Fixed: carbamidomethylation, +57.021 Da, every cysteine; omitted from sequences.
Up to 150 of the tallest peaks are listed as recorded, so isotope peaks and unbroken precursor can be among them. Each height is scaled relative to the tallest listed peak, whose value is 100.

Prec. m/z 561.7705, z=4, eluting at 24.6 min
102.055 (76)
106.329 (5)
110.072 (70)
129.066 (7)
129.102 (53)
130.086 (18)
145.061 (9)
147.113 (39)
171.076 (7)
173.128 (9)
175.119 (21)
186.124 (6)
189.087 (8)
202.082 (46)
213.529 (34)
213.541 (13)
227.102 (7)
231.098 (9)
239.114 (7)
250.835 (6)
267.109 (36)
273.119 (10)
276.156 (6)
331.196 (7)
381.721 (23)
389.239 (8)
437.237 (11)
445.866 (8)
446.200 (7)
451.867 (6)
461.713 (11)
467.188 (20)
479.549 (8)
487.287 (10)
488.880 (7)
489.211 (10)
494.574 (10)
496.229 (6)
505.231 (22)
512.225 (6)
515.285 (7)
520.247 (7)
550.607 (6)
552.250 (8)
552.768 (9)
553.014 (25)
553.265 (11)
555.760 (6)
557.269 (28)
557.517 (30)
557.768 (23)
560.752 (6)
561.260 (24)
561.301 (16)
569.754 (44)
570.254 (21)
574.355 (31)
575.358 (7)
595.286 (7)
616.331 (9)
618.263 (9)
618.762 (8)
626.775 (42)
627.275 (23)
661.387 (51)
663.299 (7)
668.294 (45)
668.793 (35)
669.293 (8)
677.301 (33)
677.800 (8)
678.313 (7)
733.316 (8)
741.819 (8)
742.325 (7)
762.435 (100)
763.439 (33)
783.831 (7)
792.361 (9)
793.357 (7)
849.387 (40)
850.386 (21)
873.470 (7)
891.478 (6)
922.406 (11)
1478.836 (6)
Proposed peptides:
#1 HEAEKPETSENTETSGKIEK [secure, 99%]
Theoretical neutral mass: 2243.0553 Da
Error: -1.1 ppm
Cleavages seen: 14 of 19
Source protein: LIM domain and actin-binding protein 1 (Lima1, Q9ERG0)
Residues: 170-189
Protein's organism: Mus musculus
Annotation: E immonium = 102.055 | H immonium = 110.072 | y1-H2O = 129.102 | y1-NH3 = 130.086 | int SG = 145.061 | y1 = 147.113 | int TS-H2O = 171.076 | int GK = 186.124 | int TS = 189.087 | int PE = 227.102 | int ET = 231.098 | a2 = 239.114 | b2 = 267.109 | y2 = 276.156 | y6^2+ = 331.196 | y7^2+ = 381.721 | y3 = 389.239 | y8-H2O^2+ = 437.237 | b12^3+ = 451.867 | b8^2+ = 461.713 | b4 = 467.188 | b9-H2O^2+ = 496.229 | b9^2+ = 505.231 | p-H2O^4+ = 557.269 | p-NH3^4+ = 557.517 | p-NH3^4+ isotope = 557.768 | b10^2+ = 569.754 | b10^2+ isotope = 570.254 | y5 = 574.355 | y5 isotope = 575.358 | b5 = 595.286 | b11-NH3^2+ = 618.263 | b11-NH3^2+ isotope = 618.762 | b11^2+ = 626.775 | b11^2+ isotope = 627.275 | y6 = 661.387 | b12-H2O^2+ = 668.294 | b12-H2O^2+ isotope = 668.793 | b12-H2O^2+ 2nd isotope = 669.293 | b12^2+ = 677.301 | b12^2+ isotope = 677.800 | b13^2+ = 741.819 | b13^2+ isotope = 742.325 | y7 = 762.435 | y7 isotope = 763.439 | b14-NH3^2+ = 783.831 | y8-H2O = 873.470 | y8 = 891.478

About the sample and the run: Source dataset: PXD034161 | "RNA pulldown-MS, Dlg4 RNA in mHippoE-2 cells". In terms of species, the sample is from Mus musculus. Recorded for this sample: strain: mHippoE-2; material: hippocampal cell line lysate; extract: RNA pulldown, streptavidin-agarose, biotin elution. Proteolysis was carried out with trypsin. Instrument used: Q Exactive HF.